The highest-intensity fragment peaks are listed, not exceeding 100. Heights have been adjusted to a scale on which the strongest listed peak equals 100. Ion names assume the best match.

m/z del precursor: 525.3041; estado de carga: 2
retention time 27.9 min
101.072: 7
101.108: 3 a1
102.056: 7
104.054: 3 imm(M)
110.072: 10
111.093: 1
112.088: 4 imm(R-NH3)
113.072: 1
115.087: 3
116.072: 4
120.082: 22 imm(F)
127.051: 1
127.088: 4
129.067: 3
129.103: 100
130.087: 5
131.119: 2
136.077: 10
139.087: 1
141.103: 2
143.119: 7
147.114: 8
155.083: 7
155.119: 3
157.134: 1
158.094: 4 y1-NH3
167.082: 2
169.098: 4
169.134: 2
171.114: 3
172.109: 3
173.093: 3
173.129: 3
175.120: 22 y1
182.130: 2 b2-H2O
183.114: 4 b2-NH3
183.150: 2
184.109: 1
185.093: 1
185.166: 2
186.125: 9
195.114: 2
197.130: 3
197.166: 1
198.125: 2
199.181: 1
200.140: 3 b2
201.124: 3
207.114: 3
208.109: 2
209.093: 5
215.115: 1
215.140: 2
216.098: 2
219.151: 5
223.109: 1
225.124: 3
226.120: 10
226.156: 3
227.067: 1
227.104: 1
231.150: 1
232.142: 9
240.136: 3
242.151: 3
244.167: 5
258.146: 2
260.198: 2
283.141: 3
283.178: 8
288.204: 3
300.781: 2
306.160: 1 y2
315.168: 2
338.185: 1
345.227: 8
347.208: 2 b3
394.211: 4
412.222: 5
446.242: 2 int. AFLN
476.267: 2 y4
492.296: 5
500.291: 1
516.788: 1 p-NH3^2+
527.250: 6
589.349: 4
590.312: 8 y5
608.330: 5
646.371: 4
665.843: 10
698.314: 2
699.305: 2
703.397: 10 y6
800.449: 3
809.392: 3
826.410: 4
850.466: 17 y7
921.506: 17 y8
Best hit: KAFLNAVMR (confidence 99%)
Modified residues: none | Molecular formula: C47H80N14O11S | Explained intensity: 25% | Cleavages seen: 7 of 8 | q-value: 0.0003 | From protein: Chromodomain-helicase-DNA-binding protein 3 (CHD3, Q12873) | Location: 1418-1426 | Order not shown by the fragments: A6-V7

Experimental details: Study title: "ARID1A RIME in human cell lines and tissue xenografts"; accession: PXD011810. The specimen is from Homo sapiens. The sample: treatment: BRG1 immunoprecipitation; extract: chromatin-bound proteins (RIME); method: Q Exactive HF, data-dependent MS2, label-free. The sample was digested using trypsin. Fragmentation: HCD.